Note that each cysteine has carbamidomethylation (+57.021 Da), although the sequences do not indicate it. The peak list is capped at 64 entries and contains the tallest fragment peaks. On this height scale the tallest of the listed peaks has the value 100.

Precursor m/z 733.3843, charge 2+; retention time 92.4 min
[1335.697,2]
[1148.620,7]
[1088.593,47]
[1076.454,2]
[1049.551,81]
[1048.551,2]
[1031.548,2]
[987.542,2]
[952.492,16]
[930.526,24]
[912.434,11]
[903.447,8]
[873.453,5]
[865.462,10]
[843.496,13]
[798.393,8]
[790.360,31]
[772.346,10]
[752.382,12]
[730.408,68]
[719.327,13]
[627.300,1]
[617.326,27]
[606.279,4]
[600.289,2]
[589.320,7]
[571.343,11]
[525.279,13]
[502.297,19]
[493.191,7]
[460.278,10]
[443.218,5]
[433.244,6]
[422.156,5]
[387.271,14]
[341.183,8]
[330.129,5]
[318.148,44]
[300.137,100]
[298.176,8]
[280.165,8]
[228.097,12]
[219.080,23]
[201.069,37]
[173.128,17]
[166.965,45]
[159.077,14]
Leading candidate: MSVVPSLYEEAIK (confident)
Formula: C66H108N14O21S | Theoretical neutral mass: 1464.7534 Da | Precursor error: +0.4 ppm | Intensity explained: 49% | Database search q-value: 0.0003 | Organism: Salmo salar | Precursor neutral mass: 1464.754 Da
Fragment ions:
m/z 460.278: y4
m/z 589.320: y5
m/z 752.382: y6
m/z 865.462: y7
m/z 952.492: y8
m/z 1049.551: y9
m/z 525.279: y9^2
m/z 1148.620: y10
m/z 219.080: b2
m/z 318.148: b3
m/z 1031.548: y9-H2O
m/z 201.069: b2-H2O
m/z 300.137: b3-H2O
m/z 280.165: int PSL-H2O
m/z 298.176: int PSL
m/z 330.129: int EEA
m/z 422.156: int YEE
m/z 493.191: int YEEA
m/z 719.327: int PSLYEE

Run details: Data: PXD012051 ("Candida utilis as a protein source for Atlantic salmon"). The sample derives from Salmo salar. Digestion protease: trypsin. The peptides were measured on Q Exactive.